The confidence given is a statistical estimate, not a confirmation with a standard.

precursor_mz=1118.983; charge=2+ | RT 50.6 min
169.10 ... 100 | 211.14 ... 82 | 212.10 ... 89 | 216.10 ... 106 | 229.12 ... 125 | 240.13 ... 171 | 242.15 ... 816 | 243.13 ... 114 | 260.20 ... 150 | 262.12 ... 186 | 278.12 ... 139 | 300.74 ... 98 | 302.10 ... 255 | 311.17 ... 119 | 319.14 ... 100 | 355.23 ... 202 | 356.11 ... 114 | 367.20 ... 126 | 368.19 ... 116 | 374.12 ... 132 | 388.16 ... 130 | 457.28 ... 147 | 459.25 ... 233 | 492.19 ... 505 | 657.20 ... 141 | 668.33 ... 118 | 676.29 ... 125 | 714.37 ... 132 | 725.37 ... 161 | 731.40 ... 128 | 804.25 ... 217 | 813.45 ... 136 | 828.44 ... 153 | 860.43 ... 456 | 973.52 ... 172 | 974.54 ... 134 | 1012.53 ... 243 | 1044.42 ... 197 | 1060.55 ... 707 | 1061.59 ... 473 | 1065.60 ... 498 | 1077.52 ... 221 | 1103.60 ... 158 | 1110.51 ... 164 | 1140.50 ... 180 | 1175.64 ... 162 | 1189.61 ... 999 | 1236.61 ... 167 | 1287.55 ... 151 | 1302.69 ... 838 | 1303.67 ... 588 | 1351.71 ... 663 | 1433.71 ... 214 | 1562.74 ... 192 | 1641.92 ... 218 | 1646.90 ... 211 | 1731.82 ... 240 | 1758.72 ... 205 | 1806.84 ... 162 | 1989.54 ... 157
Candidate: DGEEDEEMIESIENLEDLK
Certainty: 0.99
Calculated mass: 2235.9577 Da
Protein: DNA replication licensing factor MCM2 (MCM2, P49736)
Measured neutral mass: 2235.951 Da
Order not shown by the fragments: D1-E3, D5-E6, N14-D17, L18-K19
Annotated peaks: 260.20 = y2 +LK, 731.40 = y6, 860.43 = y7 +E, 973.52 = y8 +I, 1060.55 = y9 +S, 1189.61 = y10 +E, 1302.69 = y11 +I, 1433.71 = y12 +M, 1562.74 = y13 +E, 1806.84 = y15 +DE, 302.10 = b3 +DGE, 804.25 = b7, 714.37 = y6-NH3, 657.20 = b6-H2O, 356.11 = int EED-H2O, 374.12 = int EED

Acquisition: Organism(s): Homo sapiens. Method used for fragmentation: HCD.